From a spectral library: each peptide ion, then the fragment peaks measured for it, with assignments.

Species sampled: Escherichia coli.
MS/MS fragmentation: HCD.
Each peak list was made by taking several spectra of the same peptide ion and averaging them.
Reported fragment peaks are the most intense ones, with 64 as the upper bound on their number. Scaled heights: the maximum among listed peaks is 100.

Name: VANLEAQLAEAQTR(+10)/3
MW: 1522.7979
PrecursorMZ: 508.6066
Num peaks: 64
90.095 4
91.054 16
101.071 16 imm. Q
102.055 8 imm. E
110.071 12
119.049 9
120.081 23
120.094 7
122.084 4
129.066 4
129.102 8
131.117 7
136.075 100
143.079 4
143.117 7 a2
155.081 5
167.092 7
167.103 12
171.112 6 b2
173.092 5
175.118 4
183.076 5
185.127 31 y1
186.088 5
197.128 4
200.102 7
200.139 5
228.133 6
230.128 9
231.112 8
242.149 6
249.159 24
264.155 14
268.150 5
282.179 10
285.155 8 b3
286.174 4 y2
299.170 4
353.216 12
387.235 5
397.145 10
414.232 4 y3
444.748 6
466.300 11
482.232 4
485.269 16 y4
488.264 12
510.226 4
544.214 4
561.798 6
562.301 8
579.383 6
614.311 15 y5
617.317 12
623.312 4
627.250 4
655.244 12
685.348 16 y6
740.333 7
768.329 4
773.462 6
798.431 6 y7
881.414 4
975.521 7
Certainty: 99%